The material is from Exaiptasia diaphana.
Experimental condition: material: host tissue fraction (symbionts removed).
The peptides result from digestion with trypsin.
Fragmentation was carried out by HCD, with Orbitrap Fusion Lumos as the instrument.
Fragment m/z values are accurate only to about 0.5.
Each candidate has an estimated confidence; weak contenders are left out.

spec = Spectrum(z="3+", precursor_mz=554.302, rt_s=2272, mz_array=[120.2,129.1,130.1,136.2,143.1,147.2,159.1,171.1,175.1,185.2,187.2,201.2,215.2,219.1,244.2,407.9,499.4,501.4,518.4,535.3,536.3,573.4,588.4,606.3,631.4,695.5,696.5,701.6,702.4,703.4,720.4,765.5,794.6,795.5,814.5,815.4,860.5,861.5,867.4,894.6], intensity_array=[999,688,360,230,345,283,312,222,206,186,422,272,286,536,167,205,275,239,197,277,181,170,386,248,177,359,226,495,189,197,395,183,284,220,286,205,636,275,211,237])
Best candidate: GITKVPVVFNAGDDTK [99%]
Explained intensity: 43% | Bonds covered: 8 of 15 | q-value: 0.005 | Precursor neutral mass: 1659.884 Da | Stretches of unproven order: G1-I2, T3-K4, P6-V8, G12-T15
What each peak is:
| m/z | ion |
|---|---|
| 120.2 | Imm-F |
| 129.1 | y1-H2O |
| 720.4 | y7 |
| 695.5 | b7 or y13++ |
| 143.1 | a2 |
| 794.6 | b8 |
| 147.2 | y1 |
| 535.3 | y5 |
| 499.4 | b5 |
| 606.3 | y6 |
| 171.1 | b2 |
| 867.4 | y8 |
| 518.4 | y5-NH3 |
| 703.4 | y7-NH3 |
| 631.4 | y12++ |
| 244.2 | a3 |